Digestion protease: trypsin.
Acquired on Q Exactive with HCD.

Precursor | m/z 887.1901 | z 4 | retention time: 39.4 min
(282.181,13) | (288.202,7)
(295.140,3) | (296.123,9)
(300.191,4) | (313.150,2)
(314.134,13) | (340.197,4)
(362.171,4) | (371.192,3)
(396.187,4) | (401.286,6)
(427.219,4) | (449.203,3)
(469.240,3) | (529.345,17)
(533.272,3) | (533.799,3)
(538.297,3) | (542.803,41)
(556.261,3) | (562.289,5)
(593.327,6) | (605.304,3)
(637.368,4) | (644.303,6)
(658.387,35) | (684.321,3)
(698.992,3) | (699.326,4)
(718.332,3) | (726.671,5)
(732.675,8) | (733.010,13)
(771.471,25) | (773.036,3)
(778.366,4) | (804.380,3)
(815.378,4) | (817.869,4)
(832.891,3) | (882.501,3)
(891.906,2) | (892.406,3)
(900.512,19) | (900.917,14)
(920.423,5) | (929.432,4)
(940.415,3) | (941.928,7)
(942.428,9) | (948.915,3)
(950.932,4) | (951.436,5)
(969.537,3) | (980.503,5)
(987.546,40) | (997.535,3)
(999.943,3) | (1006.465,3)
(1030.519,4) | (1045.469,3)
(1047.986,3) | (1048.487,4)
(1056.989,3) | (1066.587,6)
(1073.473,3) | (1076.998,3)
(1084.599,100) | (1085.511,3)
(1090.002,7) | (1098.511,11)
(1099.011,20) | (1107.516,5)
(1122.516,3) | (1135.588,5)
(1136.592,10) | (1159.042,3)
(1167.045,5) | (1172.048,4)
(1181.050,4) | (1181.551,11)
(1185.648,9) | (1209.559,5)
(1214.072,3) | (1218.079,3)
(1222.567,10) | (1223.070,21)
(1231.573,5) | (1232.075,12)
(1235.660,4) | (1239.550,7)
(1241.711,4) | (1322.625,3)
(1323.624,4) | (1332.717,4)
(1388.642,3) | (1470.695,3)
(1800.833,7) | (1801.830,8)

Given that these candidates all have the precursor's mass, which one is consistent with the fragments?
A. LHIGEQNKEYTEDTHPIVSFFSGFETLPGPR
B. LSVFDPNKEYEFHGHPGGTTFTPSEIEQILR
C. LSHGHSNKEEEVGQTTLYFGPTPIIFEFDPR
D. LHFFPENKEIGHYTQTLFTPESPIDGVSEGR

B (LSVFDPNKEYEFHGHPGGTTFTPSEIEQILR). The number of matched b and y ions is 0 for A, 24 for B, 0 for C and 0 for D.

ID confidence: confident, 99%
Peak assignments: b3-H2O at 282.181, y2 at 288.202, internal-PSE-H2O at 296.123, b3 at 300.191, internal-PGGT at 313.150, internal-PSE at 314.134, internal-PNK at 340.197, internal-VFD at 362.171, internal-IEQ at 371.192, y3 at 401.286, internal-PSEI at 427.219, internal-SVFD at 449.203, internal-PNKE at 469.240, y4 at 529.345, y9-H2O++ at 533.799, y9++ at 542.803, internal-PSEIE at 556.261, b5 at 562.289, y10++ at 593.327, y5 at 658.387, internal-PSEIEQ at 684.321, y6 at 771.471, y7-H2O at 882.501, b15-H2O++ at 891.906, b15-NH3++ at 892.406, y7 at 900.512, b15++ at 900.917, y8-H2O at 969.537, y8 at 987.546, b18++ at 1006.465, b9 at 1030.519, b19-H2O++ at 1047.986, b19-NH3++ at 1048.487, b19++ at 1056.989, y9-H2O at 1066.587, y9 at 1084.599, b20-H2O++ at 1098.511, b20-NH3++ at 1099.011, b20++ at 1107.516, b21-H2O++ at 1172.048, b21++ at 1181.050, b21++ isotope at 1181.551, y10 at 1185.648, b22-H2O++ at 1222.567, b22-NH3++ at 1223.070, b22++ at 1231.573, b22++ isotope at 1232.075, b11 at 1322.625, b24++ at 1323.624, y11 at 1332.717, b15 at 1800.833, b15 isotope at 1801.830